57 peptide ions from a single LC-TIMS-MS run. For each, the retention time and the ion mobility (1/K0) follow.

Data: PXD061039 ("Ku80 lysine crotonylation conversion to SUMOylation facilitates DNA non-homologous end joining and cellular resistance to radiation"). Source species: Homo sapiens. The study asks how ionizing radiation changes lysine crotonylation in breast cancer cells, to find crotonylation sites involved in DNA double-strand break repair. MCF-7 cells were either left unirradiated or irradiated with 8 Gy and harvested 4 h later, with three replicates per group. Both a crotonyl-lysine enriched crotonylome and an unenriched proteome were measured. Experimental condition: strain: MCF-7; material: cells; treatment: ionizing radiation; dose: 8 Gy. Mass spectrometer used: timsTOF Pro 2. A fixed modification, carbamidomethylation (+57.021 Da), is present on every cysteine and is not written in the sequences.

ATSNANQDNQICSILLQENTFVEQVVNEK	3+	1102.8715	83.0	1.103
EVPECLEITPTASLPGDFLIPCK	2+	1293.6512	80.0	1.334
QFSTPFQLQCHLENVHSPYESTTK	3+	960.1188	45.7	1.048
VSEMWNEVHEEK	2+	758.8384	16.8	1.070
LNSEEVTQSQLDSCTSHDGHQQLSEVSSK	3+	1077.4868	21.8	1.095
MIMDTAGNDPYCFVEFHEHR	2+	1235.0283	47.6	1.281
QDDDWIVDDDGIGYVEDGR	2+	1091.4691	62.0	1.195
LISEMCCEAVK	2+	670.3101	21.6	0.979
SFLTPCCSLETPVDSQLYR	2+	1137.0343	61.2	1.239
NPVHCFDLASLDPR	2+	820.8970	42.6	1.083
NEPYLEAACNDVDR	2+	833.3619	28.5	1.053
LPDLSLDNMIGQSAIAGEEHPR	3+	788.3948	62.7	1.045
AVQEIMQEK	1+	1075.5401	11.1	1.197
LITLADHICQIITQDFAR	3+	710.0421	79.8	0.975
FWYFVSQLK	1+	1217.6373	62.9	0.813
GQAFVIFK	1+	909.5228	38.0	1.196
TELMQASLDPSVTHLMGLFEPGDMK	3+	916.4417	81.3	1.016
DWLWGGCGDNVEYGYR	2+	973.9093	66.2	1.138
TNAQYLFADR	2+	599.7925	25.3	0.905
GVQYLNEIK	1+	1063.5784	25.2	1.166
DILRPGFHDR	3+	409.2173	12.4	0.766
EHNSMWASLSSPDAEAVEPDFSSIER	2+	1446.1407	63.2	1.345
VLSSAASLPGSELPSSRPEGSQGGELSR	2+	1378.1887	34.3	1.349
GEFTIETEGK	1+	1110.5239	17.7	1.208
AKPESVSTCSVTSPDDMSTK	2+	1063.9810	13.6	1.184
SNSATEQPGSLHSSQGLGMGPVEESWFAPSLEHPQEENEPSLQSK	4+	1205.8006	59.0	0.998
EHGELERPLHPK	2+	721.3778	3.6	0.999
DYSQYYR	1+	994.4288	14.2	1.179
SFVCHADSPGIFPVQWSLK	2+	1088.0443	64.5	1.234
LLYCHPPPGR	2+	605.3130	8.8	0.947
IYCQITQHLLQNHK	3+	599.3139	23.5	0.862
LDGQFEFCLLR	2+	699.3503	63.8	0.982
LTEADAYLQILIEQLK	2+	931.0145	85.9	1.150
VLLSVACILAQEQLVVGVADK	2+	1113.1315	88.3	1.321
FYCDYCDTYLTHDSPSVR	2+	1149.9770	36.3	1.242
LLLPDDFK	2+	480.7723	46.1	0.830
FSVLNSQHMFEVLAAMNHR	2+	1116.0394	66.3	1.305
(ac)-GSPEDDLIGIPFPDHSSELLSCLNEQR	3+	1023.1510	81.4	1.046
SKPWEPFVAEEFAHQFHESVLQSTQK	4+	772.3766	61.2	0.974
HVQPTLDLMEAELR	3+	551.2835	48.1	0.840
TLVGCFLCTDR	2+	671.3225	45.6	0.979
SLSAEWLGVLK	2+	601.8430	62.1	0.922
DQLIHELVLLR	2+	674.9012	59.4	1.021
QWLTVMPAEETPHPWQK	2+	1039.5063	51.5	1.223
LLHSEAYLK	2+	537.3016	12.0	0.927
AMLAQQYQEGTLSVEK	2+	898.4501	33.4	1.136
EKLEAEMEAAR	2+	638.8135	10.7	0.966
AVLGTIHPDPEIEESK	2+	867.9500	29.3	1.134
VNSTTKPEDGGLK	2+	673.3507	4.3	0.978
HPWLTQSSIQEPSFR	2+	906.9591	39.2	1.128
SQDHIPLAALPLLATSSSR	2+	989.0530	62.9	1.203
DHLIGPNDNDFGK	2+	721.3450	19.8	0.988
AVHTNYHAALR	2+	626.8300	4.4	0.946
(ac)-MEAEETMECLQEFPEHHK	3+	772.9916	54.7	0.945
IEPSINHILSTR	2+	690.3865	31.1	0.984
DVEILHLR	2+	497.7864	32.9	0.856
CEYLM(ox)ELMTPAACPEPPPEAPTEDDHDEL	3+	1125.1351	68.0	1.067